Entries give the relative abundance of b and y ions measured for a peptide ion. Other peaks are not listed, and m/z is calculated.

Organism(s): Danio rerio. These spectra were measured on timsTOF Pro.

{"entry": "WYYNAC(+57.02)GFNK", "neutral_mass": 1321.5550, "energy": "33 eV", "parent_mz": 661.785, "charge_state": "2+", "peak_list": [[261.156,100,"y2"],[350.150,94,"b2"],[408.224,64,"y3"],[465.246,57,"y4"],[513.213,57,"b3"],[625.276,48,"y5"],[627.256,27,"b4"],[696.313,91,"y6"],[698.293,37,"b5"],[810.356,89,"y7"],[915.345,11,"b7"],[973.420,47,"y8"],[1136.483,14,"y9"]]}

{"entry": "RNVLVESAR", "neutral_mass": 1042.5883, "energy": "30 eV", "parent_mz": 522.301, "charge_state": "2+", "peak_list": [[246.156,8,"y2"],[271.151,30,"b2"],[333.188,100,"y3"],[370.220,74,"b3"],[462.231,36,"y4"],[483.304,81,"b4"],[561.299,36,"y5"],[582.372,50,"b5"],[674.383,53,"y6"],[711.415,89,"b6"],[773.452,6,"y7"],[798.447,58,"b7"],[869.484,24,"b8"],[887.495,62,"y8"]]}

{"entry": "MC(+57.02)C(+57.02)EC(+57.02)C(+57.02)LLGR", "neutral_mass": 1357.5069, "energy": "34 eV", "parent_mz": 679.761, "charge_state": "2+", "peak_list": [[232.140,66,"y2"],[292.078,44,"b2"],[345.224,24,"y3"],[452.109,48,"b3"],[458.309,62,"y4"],[581.152,22,"b4"],[618.339,100,"y5"],[741.182,56,"b5"],[778.370,72,"y6"],[901.213,26,"b6"],[907.412,79,"y7"],[1014.297,15,"b7"],[1067.443,99,"y8"],[1184.403,27,"b9"],[1227.474,27,"y9"]]}

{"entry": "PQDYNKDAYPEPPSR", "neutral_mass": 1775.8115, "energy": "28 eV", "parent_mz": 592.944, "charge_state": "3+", "peak_list": [[226.119,46,"b2"],[228.632,42,"y4^2"],[341.146,11,"b3"],[341.680,52,"y6^2"],[359.204,42,"y3"],[423.211,34,"y7^2"],[431.190,39,"b7^2"],[456.257,100,"y4"],[466.709,42,"b8^2"],[504.209,38,"b4"],[548.241,61,"b9^2"],[580.291,75,"y10^2"],[585.299,39,"y5"],[596.767,38,"b10^2"],[618.252,21,"b5"],[682.352,87,"y6"],[746.347,15,"b6"],[776.357,95,"y13^2"],[845.415,8,"y7"],[861.374,9,"b7"],[916.452,18,"y8"],[932.411,8,"b8"],[1095.474,20,"b9"],[1159.574,25,"y10"]]}

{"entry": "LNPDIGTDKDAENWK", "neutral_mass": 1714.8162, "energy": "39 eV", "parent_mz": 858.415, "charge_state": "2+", "peak_list": [[228.134,100,"b2"],[333.192,56,"y2"],[440.214,92,"b4"],[447.235,10,"y3"],[553.298,74,"b5"],[576.278,59,"y4"],[610.320,10,"b6"],[647.315,51,"y5"],[711.367,10,"b7"],[762.342,31,"y6"],[890.437,43,"y7"],[1005.464,44,"y8"],[1069.516,10,"b10"],[1106.511,26,"y9"],[1163.533,57,"y10"],[1269.596,24,"b12"],[1276.617,21,"y11"]]}

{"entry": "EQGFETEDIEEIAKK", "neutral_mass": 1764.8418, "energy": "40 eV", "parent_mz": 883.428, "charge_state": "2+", "peak_list": [[275.208,56,"y2"],[459.329,40,"y4"],[462.198,76,"b4"],[588.372,22,"y5"],[591.241,64,"b5"],[717.414,100,"y6"],[821.331,48,"b7"],[830.498,88,"y7"],[945.525,72,"y8"],[1074.568,18,"y9"]]}